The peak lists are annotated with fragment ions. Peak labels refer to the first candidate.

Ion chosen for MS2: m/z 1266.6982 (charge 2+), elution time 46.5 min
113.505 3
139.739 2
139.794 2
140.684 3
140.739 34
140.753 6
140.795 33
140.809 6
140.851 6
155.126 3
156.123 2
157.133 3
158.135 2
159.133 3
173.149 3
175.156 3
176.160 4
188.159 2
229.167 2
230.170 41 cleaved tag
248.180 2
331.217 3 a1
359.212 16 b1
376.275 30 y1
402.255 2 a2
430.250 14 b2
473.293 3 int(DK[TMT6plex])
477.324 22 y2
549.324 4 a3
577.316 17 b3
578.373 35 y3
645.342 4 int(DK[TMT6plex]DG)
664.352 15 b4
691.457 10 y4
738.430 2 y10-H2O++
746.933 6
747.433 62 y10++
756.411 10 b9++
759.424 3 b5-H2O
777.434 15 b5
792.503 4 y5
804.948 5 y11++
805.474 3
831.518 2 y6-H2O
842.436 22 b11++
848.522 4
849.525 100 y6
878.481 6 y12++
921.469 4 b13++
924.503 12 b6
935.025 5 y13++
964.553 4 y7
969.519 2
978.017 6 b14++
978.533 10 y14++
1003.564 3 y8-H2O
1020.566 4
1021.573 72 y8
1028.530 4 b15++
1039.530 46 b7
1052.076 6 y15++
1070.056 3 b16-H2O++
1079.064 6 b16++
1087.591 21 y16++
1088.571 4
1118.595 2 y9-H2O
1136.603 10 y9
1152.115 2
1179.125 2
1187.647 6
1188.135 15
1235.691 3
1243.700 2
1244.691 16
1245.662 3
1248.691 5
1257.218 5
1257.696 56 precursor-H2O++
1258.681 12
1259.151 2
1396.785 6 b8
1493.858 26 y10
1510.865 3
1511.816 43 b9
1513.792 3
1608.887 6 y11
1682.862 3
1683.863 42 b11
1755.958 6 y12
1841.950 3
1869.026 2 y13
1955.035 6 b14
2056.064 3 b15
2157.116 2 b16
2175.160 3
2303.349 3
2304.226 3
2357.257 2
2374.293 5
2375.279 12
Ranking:
1. [TMT6plex]-EAFSLFDK[TMT6plex]DGDGTITTK[TMT6plex], probability 0.99
Modifications: a TMT 6/10/11-plex tag on the N-terminus, a TMT 6/10/11-plex tag on K8 and a TMT 6/10/11-plex tag on K17
Theoretical neutral mass: 2531.3728 Da
Precursor mass error: +3.6 ppm
Matched intensity: 77%
Cleavages seen: 16 of 16
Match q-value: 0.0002
Observed mass: 2531.382 Da
Residues the ladder does not order: none

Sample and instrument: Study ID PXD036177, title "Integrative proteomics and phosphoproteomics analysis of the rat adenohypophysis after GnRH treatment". Sample species: Rattus norvegicus. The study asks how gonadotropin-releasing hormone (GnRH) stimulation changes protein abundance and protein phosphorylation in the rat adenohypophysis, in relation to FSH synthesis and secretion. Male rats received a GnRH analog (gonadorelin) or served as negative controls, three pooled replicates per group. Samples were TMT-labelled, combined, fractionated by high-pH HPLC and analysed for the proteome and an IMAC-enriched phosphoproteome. Experimental condition: material: adenohypophysis; multiplexed conditions: negative control and GnRH (gonadorelin) treated. Cleaved with trypsin. Acquired on Q Exactive HF with HCD.